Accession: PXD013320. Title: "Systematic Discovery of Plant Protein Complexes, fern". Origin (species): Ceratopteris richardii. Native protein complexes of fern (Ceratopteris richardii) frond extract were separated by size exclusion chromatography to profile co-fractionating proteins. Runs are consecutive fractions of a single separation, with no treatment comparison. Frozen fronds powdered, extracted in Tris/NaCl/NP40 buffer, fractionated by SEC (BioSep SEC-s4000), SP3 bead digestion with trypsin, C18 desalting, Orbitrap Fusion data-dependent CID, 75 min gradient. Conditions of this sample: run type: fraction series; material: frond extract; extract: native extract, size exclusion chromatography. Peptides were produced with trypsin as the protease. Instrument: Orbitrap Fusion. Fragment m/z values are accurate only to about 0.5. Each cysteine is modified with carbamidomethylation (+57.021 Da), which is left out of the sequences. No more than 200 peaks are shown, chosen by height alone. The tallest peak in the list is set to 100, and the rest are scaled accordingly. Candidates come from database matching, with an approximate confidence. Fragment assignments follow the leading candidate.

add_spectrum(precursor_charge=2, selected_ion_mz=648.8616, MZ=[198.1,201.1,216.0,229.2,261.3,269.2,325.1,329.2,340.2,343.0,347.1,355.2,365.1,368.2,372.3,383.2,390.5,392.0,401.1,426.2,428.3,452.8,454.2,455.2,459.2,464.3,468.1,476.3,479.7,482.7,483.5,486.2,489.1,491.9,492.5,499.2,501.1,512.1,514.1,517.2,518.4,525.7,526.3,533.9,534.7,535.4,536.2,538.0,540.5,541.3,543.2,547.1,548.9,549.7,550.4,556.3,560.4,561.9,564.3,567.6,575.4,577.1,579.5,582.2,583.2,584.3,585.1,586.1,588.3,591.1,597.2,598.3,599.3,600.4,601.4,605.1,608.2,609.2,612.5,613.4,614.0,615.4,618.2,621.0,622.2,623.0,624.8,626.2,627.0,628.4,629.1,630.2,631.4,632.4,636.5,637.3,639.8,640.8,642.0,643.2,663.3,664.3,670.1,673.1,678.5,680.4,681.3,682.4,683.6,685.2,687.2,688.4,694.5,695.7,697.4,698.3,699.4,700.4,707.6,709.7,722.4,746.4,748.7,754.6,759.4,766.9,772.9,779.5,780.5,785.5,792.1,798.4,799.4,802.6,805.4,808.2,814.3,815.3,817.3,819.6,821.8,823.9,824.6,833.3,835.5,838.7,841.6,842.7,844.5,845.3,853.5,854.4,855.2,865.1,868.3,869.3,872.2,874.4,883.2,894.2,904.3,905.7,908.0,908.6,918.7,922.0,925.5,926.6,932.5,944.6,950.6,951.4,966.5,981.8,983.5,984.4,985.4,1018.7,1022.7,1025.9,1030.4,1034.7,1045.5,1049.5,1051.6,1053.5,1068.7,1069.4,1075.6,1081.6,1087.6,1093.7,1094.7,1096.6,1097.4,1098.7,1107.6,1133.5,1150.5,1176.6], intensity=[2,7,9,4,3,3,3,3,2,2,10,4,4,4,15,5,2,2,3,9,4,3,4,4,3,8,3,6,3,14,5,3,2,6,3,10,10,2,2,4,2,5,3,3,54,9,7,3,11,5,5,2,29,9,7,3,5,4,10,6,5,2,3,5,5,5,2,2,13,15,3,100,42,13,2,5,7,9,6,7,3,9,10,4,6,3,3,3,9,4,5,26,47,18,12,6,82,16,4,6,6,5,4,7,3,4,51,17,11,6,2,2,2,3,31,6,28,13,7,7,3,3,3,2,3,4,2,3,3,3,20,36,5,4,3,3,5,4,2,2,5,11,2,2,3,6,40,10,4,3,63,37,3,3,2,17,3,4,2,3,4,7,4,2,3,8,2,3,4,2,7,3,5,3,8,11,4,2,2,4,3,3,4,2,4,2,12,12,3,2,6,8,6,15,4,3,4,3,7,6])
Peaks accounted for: [(201.1, "b2"), (372.3, "y4"), (428.3, "b4"), (499.2, "b5"), (501.1, "y5"), (548.9, "y11^2"), (598.3, "y6"), (599.3, "y6+i"), (639.8, "precursor-H2O^2"), (681.3, "b7-H2O"), (697.4, "y7"), (698.3, "y7+i"), (699.4, "b7"), (700.4, "b7+i"), (798.4, "y8"), (799.4, "y8+i"), (869.3, "y9"), (925.5, "b9"), (983.5, "y10"), (1093.7, "b11"), (1094.7, "b11+i"), (1096.6, "y11"), (1097.4, "y11+i"), (1150.5, "b12")]
Rank 1: TVLNATVPEPAGK
Est. probability: 99%
Modified residues: none
Formula: C57H97N15O19
Calculated monoisotopic mass: 1295.7085 Da
Intensity explained: 32%
Bonds covered: 10 of 12
Protein: Uncharacterized protein (KP509_27G011600, A0A8T2RDX1)
Position in protein: 92-104
Species: Ceratopteris richardii
Measured neutral mass: 1295.709 Da
Residues whose order the peaks leave open: T1-V2, P10-A11